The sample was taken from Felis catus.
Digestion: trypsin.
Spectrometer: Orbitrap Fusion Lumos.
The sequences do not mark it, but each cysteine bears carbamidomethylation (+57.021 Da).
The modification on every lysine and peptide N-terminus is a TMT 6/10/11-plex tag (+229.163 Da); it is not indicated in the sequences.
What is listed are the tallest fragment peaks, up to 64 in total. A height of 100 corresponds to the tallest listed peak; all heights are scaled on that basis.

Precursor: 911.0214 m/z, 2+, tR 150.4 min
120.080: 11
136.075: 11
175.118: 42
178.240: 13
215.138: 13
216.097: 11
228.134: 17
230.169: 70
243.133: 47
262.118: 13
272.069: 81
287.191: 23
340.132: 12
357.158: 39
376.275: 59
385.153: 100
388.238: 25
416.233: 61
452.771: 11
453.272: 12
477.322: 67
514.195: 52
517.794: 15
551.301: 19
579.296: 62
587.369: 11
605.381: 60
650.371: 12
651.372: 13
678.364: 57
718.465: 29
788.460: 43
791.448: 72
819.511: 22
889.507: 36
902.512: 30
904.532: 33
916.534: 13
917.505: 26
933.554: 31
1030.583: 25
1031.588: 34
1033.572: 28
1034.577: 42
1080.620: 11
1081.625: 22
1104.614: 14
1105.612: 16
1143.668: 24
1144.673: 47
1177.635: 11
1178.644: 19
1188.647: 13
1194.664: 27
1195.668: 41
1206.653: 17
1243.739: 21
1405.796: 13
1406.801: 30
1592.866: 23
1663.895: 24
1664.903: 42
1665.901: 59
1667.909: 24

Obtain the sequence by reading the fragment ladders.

Converting the precursor at m/z 911.0214 (2+) to neutral mass gives 1820.028 Da.

y ladder (C-terminus first), start = water + proton (19.018):
y1 175.118: +156.100 = R
y? 788.460: +613.342 = an open gap
y? 917.505: +129.045 = E
y? 1030.583: +113.078 = L/I
y? 1143.668: +113.085 = L/I
y? 1405.796: +262.128 = possibly V + Y (order not shown)
From: last y ion; to: whole peptide (MH+); difference: 415.24 = possibly W, or A + D, or E + G, after taking off the terminal +229.16 (order not shown)

Here is the b series, read from the N-terminus and starting from a proton (1.007):
b1 287.191: +286.184 = G with the terminal +229.16
b2 416.233: +129.042 = E
b3 579.296: +163.063 = Y
b4 678.364: +99.068 = V
b5 791.448: +113.084 = L/I
b6 904.532: +113.084 = L/I
b7 1033.572: +129.040 = E
b8 1104.614: +71.042 = A

Between the cleavages of b 1104.614 and y 175.118, by the precursor mass: 542.31 = an open gap

Partial sequence: GEYVLLEA[542.31]R. L stands for leucine or isoleucine, which have the same mass.

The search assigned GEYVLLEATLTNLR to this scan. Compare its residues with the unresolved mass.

542.31: TLTNL, 542.306 by calculation
Its calculated mass is 1820.025 Da, and the precursor gives 1820.028.

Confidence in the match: 99%
Fragment ions: 136.075 immonium Y, 175.118 y1, 230.169 tag ion, 287.191 b1, 388.238 a2, 416.233 b2, 551.301 a3, 579.296 b3, 650.371 a4, 678.364 b4, 788.460 y7, 791.448 b5, 902.512 parent-NH3²⁺, 904.532 b6, 917.505 y8, 1030.583 y9, 1033.572 b7, 1104.614 b8, 1105.612 b8 isotope, 1143.668 y10, 1405.796 y12